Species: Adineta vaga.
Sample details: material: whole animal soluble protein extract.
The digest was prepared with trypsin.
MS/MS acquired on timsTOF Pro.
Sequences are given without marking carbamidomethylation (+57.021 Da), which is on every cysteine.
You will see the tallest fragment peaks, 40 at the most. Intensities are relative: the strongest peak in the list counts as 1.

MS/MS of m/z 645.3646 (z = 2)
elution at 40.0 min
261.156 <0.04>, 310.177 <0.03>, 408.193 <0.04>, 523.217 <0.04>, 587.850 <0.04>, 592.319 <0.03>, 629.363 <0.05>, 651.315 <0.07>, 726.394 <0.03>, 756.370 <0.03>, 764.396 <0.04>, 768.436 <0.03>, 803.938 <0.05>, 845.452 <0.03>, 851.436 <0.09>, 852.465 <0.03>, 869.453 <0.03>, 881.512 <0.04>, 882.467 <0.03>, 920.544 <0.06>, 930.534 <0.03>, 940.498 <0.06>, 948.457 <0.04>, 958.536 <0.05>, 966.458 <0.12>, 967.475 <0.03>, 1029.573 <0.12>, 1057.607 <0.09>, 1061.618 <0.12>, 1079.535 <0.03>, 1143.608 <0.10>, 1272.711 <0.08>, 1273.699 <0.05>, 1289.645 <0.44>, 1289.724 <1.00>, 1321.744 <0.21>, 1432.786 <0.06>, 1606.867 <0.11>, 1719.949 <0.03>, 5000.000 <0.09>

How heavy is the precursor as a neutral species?
The value is 1288.715 Da, the product of (m/z − 1.00728) and 2.

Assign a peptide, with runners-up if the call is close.
DLYIRPSLANK (confidence 99%)

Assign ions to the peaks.
* 1289.724 = p
* 1061.618 = y9
* 1029.573 = b9
* 1143.608 = b10
* 629.363 = y6
* 958.536 = b8
* 587.850 = y10(2+)
* 261.156 = y2
* 845.452 = b7
* 768.436 = y7-NH3

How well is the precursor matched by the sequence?
Calculation gives m/z 645.3642, hence an error of +0.6 ppm.